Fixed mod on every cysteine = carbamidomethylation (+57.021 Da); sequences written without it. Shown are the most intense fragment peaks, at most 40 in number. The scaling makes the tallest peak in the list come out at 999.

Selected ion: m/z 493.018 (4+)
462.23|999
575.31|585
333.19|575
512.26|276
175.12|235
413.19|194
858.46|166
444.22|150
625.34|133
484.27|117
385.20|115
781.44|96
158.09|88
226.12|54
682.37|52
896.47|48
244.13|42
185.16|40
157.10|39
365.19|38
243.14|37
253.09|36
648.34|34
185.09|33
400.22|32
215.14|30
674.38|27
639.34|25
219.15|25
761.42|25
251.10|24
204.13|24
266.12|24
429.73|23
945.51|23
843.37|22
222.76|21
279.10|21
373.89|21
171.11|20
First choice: FGAHVIGVDKSPSVLESAR 99%
Modified residues: none
Explained intensity: 94%
Backbone bonds with an ion: 14 of 18
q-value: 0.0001
Protein: UDP-N-acetyl-D-mannosamine dehydrogenase (NVIE_027330, A0A060HPE7)
Residues: 43-61
Protein's organism: Nitrososphaera viennensis
Measured neutral mass: 1968.043 Da
Stretches of unproven order: F1-H4, S17-A18
Assigned peaks:
  157.10 int(GV)
  158.09 y1-NH3+
  171.11 int(IG)
  175.12 y1+
  185.09 int(SP)
  215.14 int(LE-CO)
  243.14 int(LE)
  244.13 int(DK)
  266.12 int(GAH)
  333.19 y3+
  365.19 int(GAHV)
  385.20 a4+
  400.22 int(GVDK)
  413.19 b4+
  429.73 y8++
  444.22 y4-H2O+
  462.23 y4+
  484.27 a5+
  512.26 b5+
  575.31 y5+
  625.34 b6+
  639.34 b13-H2O++
  648.34 b13++
  674.38 y6+
  682.37 b7+
  761.42 y7+
  781.44 b8+
  858.46 y8+
  896.47 b9+
  945.51 y9+

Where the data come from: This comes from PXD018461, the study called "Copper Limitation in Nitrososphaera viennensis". The sample was taken from Nitrososphaera viennensis EN76. Sample details: strain: EN76; material: cells; treatment: copper limitation (TETA chelator); time: 13 days; extract: TRIzol protein extract. The peptides come from proteins digested with trypsin. Analysis was carried out on Q Exactive Plus. Peaks come from MaxQuant's processed lists, in which most multiply charged fragments are given as 1+.